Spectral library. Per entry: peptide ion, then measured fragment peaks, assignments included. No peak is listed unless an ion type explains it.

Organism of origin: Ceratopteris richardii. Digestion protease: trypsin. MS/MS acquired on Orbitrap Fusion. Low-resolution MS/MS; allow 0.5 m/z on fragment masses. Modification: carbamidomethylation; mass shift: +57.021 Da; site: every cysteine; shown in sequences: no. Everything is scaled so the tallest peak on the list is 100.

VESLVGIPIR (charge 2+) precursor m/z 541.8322
> 229.19/12 (b2)
> 385.24/73 (y3)
> 386.25/15 (y3 isotope)
> 411.25/15 (b4-H2O)
> 429.17/15 (b4)
> 498.33/22 (y4)
> 510.29/18 (b5-H2O)
> 528.28/52 (b5)
> 532.68/68 (parent-H2O++)
> 555.35/100 (y5)
> 556.37/26 (y5 isotope)
> 585.39/12 (b6)
> 654.38/45 (y6)
> 655.42/23 (y6 isotope)
> 680.33/14 (b7-H2O)
> 698.34/55 (b7)
> 699.34/16 (b7 isotope)
> 854.46/43 (y8)
> 855.44/24 (y8 isotope)
Est. probability: 0.99

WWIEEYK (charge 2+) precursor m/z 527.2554
> 310.18/24 (y2)
> 345.10/13 (a2)
> 356.10/15 (b2-NH3)
> 373.14/41 (b2)
> 374.12/7 (b2 isotope)
> 439.25/6 (y3)
> 486.21/5 (b3)
> 568.30/17 (y4)
> 569.34/5 (y4 isotope)
> 681.35/100 (y5)
> 682.33/33 (y5 isotope)
> 744.27/12 (b5)
> 745.26/6 (b5 isotope)
> 907.39/28 (b6)
> 908.38/16 (b6 isotope)
Est. probability: 0.99

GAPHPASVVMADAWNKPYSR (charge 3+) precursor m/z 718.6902
> 335.26/2 (a4)
> 511.27/5 (y8++)
> 522.28/7 (y4)
> 523.28/2 (y4 isotope)
> 669.92/2 (y11++)
> 676.25/62 (y18+++)
> 764.36/3 (y6)
> 765.45/2 (y6 isotope)
> 816.40/3 (b9)
> 817.40/2 (b9 isotope)
> 896.63/100 (y16++)
> 950.54/2 (y7)
> 965.21/8 (y17++)
> 1133.50/3 (b12)
> 1134.53/2 (b12 isotope)
Est. probability: 0.99

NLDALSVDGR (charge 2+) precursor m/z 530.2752
> 200.10/17 (a2)
> 228.17/31 (b2)
> 232.11/18 (y2)
> 343.19/11 (b3)
> 347.27/17 (y3)
> 414.12/37 (b4)
> 446.26/23 (y4)
> 510.18/31 (b5-NH3)
> 511.36/14 (b5-NH3 isotope)
> 520.97/84 (parent-H2O++)
> 597.29/9 (b6-NH3)
> 614.27/13 (b6)
> 646.25/33 (y6)
> 647.17/15 (y6 isotope)
> 814.40/8 (y8-H2O)
> 832.37/100 (y8)
> 833.52/41 (y8 isotope)
Est. probability: 0.99

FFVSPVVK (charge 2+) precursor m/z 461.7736
> 267.15/38 (a2)
> 295.10/39 (b2)
> 394.18/8 (b3)
> 395.12/2 (b3 isotope)
> 442.33/3 (y4)
> 452.83/9 (parent-H2O++)
> 529.36/20 (y5)
> 530.31/4 (y5 isotope)
> 628.34/100 (y6)
> 629.33/28 (y6 isotope)
> 775.44/4 (y7)
> 776.32/5 (b7)
Est. probability: 0.99